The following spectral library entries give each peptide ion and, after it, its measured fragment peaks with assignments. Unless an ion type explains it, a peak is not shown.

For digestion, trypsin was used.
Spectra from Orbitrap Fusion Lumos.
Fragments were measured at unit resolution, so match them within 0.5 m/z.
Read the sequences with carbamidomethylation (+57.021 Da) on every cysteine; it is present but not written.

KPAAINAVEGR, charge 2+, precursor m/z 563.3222
- 226.3 / 4 b2
- 232.2 / 6 y2
- 279.2 / 4 b3-18
- 297.2 / 3 b3
- 361.2 / 2 y3
- 368.3 / 4 b4
- 460.2 / 4 y4
- 481.4 / 6 b5
- 499.5 / 49 y10^2+
- 531.4 / 6 y5
- 554.6 / 61 p-18^2+
- 645.4 / 24 y6
- 666.4 / 2 b7
- 758.5 / 21 y7
- 765.5 / 3 b8
- 829.5 / 31 y8
- 894.5 / 8 b9
- 900.6 / 50 y9
- 951.5 / 1 b10
- 997.6 / 100 y10
Confidence: 0.99